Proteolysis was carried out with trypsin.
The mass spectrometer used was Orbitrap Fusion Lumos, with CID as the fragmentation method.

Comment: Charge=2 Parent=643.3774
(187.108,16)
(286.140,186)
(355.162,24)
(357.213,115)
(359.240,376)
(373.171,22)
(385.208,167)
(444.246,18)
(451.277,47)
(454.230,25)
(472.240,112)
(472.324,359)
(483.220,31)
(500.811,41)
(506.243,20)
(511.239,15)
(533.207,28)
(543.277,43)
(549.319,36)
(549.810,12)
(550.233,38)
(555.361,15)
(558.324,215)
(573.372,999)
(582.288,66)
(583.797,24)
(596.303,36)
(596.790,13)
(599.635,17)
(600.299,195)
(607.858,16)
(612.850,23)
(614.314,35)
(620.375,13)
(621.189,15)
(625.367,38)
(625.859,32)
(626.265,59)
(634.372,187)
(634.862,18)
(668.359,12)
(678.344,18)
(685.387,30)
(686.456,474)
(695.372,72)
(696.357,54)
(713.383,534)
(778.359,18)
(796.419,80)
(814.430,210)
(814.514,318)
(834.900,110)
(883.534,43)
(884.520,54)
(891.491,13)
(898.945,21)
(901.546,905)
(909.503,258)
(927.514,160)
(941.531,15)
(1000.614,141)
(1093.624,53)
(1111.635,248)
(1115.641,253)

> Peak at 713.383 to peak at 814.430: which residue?
A residue mass of 101.048, that of threonine (T), matches the observed gap of 101.047.

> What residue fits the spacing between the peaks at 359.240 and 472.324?
Subtraction gives 113.084, which matches the residue mass of leucine or isoleucine (L/I) (113.084).

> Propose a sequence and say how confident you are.
AVDVSQITIK(prop)R
Confidence: probable, 90%

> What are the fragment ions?
y4 573.372, y7 901.546, b7 713.383, y5 686.456, y2 359.240, y3 472.324, y6 814.514, b9-H2O 909.503, y9 1115.641, b10 1111.635, y9²⁺ 558.324, b8 814.430, b6 600.299, prec-H2O²⁺ 634.372, b3 286.140, b4 385.208, b9 927.514, y8 1000.614, a4 357.213, b5 472.240, b8-H2O 796.419, b7-H2O 695.372, b6-H2O 582.288, y7-NH3 884.520, b7-NH3 696.357, b10-H2O 1093.624, y7²⁺ 451.277, y7-H2O 883.534, y8²⁺ 500.811, y9-H2O²⁺ 549.319, a7 685.387, b5-H2O 454.230, a5 444.246, prec-NH3²⁺ 634.862, VS internal 187.108, y10²⁺ 607.858, y4-H2O 555.361, y9-NH3²⁺ 549.810

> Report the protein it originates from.
DNA/RNA-binding protein Alba (albA2, A0A060HN46, Nitrososphaera viennensis), residues 62 to 72.